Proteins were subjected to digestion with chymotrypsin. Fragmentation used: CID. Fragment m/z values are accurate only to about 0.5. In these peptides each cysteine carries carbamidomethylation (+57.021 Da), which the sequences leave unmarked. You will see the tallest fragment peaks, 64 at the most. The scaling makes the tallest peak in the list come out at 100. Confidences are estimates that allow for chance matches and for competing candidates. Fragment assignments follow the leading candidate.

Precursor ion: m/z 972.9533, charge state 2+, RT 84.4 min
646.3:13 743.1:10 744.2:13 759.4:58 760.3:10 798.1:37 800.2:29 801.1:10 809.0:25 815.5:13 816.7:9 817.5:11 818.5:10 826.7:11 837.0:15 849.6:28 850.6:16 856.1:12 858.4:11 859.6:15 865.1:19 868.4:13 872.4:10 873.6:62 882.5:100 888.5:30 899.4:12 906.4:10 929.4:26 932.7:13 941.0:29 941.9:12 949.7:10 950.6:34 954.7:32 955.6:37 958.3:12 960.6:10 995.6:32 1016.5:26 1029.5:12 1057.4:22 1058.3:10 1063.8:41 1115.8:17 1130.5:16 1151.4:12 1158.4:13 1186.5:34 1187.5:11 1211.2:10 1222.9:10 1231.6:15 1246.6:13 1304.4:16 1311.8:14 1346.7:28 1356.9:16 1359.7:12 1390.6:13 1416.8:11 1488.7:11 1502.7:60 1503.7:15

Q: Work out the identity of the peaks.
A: 815.5 -> y7, 929.4 -> y8 +N, 1057.4 -> y9 +Q, 1186.5 -> y10 +E, 646.3 -> b6, 759.4 -> b7 +I, 888.5 -> b8 +E, 1016.5 -> b9 +Q, 1130.5 -> b10 +N, 1231.6 -> b11 +T, 1346.7 -> b12 +D, 1502.7 -> b14 +GV, 882.5 -> b16(2+) +NF, 760.3 -> b7+i, 1058.3 -> y9+i, 1187.5 -> y10+i, 1503.7 -> b14+i

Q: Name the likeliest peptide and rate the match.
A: GKAEM[Oxidation]IIEQNTDGVNFY
Probability: 0.99